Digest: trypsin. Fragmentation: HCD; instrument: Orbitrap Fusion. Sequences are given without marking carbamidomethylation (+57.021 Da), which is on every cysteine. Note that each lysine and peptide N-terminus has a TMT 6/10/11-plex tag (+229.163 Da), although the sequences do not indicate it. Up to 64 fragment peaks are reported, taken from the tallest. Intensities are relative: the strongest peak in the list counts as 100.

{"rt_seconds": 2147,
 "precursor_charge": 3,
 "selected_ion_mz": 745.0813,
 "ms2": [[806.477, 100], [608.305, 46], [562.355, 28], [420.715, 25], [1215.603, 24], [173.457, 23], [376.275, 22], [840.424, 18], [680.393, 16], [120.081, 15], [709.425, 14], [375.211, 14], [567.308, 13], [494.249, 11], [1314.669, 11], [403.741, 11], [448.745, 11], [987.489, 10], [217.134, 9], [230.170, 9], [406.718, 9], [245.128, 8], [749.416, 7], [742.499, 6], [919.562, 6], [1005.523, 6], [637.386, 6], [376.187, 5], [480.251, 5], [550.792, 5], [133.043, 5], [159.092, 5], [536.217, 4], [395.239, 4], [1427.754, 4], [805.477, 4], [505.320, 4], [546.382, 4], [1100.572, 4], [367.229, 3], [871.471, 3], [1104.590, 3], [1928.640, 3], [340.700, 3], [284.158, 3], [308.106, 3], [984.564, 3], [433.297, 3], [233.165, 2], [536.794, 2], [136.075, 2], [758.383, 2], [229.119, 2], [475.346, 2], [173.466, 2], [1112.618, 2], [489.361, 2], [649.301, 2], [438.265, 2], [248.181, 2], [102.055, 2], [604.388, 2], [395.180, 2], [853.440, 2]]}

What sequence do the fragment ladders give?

At charge 3+, a precursor m/z of 745.0813 gives a neutral mass of 2232.222 Da.

Reading the y ions from the C-terminus, with water plus a proton (19.018) as the start:
y1 376.275: +357.257 = K(+229.16)
y2 562.355: +186.080 = W
y3 709.425: +147.070 = F
y4 806.477: +97.052 = P
y5 919.562: +113.085 = L/I
Last y -> MH+ (whole peptide): 1313.67 = an unassigned stretch

b series read N-terminus first; origin at a proton (1.007):
b1 367.229: +366.222 = H with the terminal +229.16
b2 438.265: +71.036 = A
b3 567.308: +129.043 = E
b4 680.393: +113.085 = L/I
b5 840.424: +160.031 = C(+57.02)
b6 987.489: +147.065 = F
b7 1100.572: +113.083 = L/I
b8 1215.603: +115.031 = D
b9 1314.669: +99.066 = V
b10 1427.754: +113.085 = L/I

Peptide: HAELCFLDVIPFWK | calculated mass: 2232.217 Da. Caveat: nothing in these steps tells L from I.

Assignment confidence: 99%
Fragment ions:
376.275: y1
562.355: y2
709.425: y3
806.477: y4
403.741: y4++
919.562: y5
367.229: b1
438.265: b2
567.308: b3
284.158: b3++
680.393: b4
340.700: b4++
840.424: b5
420.715: b5++
987.489: b6
494.249: b6++
1100.572: b7
550.792: b7++
1215.603: b8
608.305: b8++
1314.669: b9
1427.754: b10
217.134: internal-PF-CO
229.119: internal-LD
245.128: internal-PF
308.106: internal-CF
376.187: internal-FLD
536.217: internal-CFLD
102.055: E immonium
120.081: F immonium
133.043: C(cam) immonium
159.092: W immonium
230.170: whole tag